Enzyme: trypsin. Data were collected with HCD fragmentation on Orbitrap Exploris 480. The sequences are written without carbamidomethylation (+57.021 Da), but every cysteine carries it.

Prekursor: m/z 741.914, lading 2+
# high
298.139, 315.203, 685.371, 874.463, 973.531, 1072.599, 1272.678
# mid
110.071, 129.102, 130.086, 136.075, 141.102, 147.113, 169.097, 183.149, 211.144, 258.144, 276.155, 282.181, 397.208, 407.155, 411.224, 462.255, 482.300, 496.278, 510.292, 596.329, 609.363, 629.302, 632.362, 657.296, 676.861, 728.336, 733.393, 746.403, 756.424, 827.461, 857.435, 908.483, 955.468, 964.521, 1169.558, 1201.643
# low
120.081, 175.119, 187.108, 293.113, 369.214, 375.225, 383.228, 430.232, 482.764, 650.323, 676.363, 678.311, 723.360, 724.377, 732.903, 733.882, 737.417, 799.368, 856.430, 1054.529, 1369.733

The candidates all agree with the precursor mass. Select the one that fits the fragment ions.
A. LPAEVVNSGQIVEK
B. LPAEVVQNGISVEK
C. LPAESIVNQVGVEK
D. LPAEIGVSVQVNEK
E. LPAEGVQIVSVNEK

The peptide is LPAEVVQNGISVEK (B).

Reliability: near certain
What each peak is:
147.11 → y1
276.16 → y2
375.23 → y3
462.26 → y4
632.36 → y6
746.40 → y7
874.46 → y8
973.53 → y9
1072.60 → y10
1201.64 → y11
1272.68 → y12
1369.73 → y13
685.37 → y13++
211.14 → b2
282.18 → b3
411.22 → b4
510.29 → b5
609.36 → b6
737.42 → b7
908.48 → b9
129.10 → y1-H2O
130.09 → y1-NH3
258.14 → y2-H2O
857.44 → y8-NH3
676.36 → y13-H2O++
676.86 → y13-NH3++
183.15 → a2
383.23 → a4
482.30 → a5
732.90 → parent-H2O++
733.39 → parent-NH3++
141.10 → internal-PA-CO
169.10 → internal-PA
187.11 → internal-SV
298.14 → internal-PAE
397.21 → internal-PAEV
496.28 → internal-PAEVV